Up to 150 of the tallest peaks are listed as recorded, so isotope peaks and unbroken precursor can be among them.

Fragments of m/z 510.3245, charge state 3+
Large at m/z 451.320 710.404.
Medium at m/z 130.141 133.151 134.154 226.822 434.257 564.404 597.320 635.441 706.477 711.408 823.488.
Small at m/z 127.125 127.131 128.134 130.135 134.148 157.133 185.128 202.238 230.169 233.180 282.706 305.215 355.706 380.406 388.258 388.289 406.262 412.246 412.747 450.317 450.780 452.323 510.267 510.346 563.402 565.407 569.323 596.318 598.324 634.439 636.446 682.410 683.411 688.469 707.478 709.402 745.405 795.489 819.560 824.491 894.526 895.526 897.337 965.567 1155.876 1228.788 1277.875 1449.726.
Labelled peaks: y1 at 451.320, y2 at 564.404, y2²⁺ at 282.706, y3 at 635.441, y4 at 706.477, y5 at 819.560, b1 at 434.257, b2 at 597.320, b3 at 710.404, b4 at 823.488, b5 at 894.526, b6 at 965.567, y4-H2O at 688.469, a1 at 406.262, a2 at 569.323, a3 at 682.410, a4 at 795.489, int. IA-CO at 157.133, int. IA at 185.128, whole tag at 305.215, reporter ion at 127.125, reporter ion at 127.131, reporter ion at 128.134, reporter ion at 130.135, reporter ion at 130.141, reporter ion at 133.151, reporter ion at 134.148, reporter ion at 134.154, y1+i at 452.323, y2+i at 565.407, b2+i at 598.324, y3+i at 636.446, a3+i at 683.411, y4+i at 707.478, b3+i at 711.408, b4+i at 824.491, b5+i at 895.526
Top hit: [TMTpro]-EYLIAALK[TMTpro], probability 99%
Formula: C60[13C]14H123N11[15N]4O18
Monoisotopic mass: 1527.9522 Da
Matched intensity: 86%
Bonds covered: 7 of 7
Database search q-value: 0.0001
Stretches of unproven order: none

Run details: Proteins were digested with trypsin. Data were collected on Orbitrap Fusion Lumos.